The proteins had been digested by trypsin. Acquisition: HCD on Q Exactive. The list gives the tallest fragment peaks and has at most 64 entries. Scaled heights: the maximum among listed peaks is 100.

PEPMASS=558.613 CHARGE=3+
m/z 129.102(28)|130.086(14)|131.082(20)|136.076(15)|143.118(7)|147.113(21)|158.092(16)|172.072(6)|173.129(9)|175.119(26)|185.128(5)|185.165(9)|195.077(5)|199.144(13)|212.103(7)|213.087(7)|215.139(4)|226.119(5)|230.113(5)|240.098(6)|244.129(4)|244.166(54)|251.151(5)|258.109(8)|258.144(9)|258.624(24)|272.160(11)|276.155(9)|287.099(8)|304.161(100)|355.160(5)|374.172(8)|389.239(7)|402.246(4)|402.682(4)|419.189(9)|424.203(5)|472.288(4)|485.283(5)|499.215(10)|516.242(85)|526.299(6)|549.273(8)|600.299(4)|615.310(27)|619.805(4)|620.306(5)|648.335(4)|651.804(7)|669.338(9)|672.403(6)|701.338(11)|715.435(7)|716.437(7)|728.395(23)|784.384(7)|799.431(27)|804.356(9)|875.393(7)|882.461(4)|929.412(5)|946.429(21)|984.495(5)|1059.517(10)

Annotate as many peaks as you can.
y1 +R (175.119), y2 +E (304.161), y3 +D (419.189), y4 +P (516.242), y4++ (258.624), y5 +V (615.310), y6 +L (728.395), y7 +A (799.431), b2 +DK (244.129), b5 +EIN (600.299), b6++ +M(+15.99) (374.172), b7 +G (804.356), b7++ (402.682), b8 +A (875.393), b9 +A (946.429), b10 +L (1059.517), y1-NH3 (158.092), y4-NH3 (499.215), b2-H2O (226.119), b3-H2O (355.160), b9-NH3 (929.412), b12-NH3++ (619.805), int AL (185.128), int PD (213.087), int KE (258.144), b12-NH3++ isotope (620.306)

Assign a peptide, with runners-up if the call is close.
DKEINM(+15.99)GAALVPDER
Confidence: 0.99

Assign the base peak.
The ion observed at m/z 304.161 is y2. It represents the last 2 residues (ER), charge 1+.

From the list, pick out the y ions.
y1, y2, y3, y4, y5, y6 and y7.